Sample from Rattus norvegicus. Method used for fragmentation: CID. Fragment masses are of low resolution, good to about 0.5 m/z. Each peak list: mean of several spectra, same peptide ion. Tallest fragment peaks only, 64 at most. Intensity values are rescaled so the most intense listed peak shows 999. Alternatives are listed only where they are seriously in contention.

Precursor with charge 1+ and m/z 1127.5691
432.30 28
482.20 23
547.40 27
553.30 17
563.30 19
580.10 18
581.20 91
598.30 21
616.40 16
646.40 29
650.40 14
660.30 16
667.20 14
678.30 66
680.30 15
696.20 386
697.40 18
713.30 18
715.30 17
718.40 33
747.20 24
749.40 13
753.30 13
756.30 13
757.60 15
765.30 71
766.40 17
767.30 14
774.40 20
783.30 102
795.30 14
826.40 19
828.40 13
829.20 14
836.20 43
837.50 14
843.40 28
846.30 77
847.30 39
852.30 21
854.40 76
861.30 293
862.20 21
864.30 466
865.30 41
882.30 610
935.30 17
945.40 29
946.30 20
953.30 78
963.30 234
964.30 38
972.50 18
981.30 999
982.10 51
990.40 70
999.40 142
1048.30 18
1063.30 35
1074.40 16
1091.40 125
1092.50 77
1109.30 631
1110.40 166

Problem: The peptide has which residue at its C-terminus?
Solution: Lysine, i.e. K.

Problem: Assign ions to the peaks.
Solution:
  774.40 y7
  861.30 y8
  990.40 y9
  581.20 b5
  696.20 b6
  783.30 b7
  882.30 b8
  981.30 b9
  864.30 b8-H2O
  963.30 b9-H2O
  862.20 y8 M+1
  865.30 b8-H2O M+1
  964.30 b9-H2O M+1

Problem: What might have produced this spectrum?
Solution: HESQVDSVVK
Match probability: 0.99
Lower-ranked matches: none in contention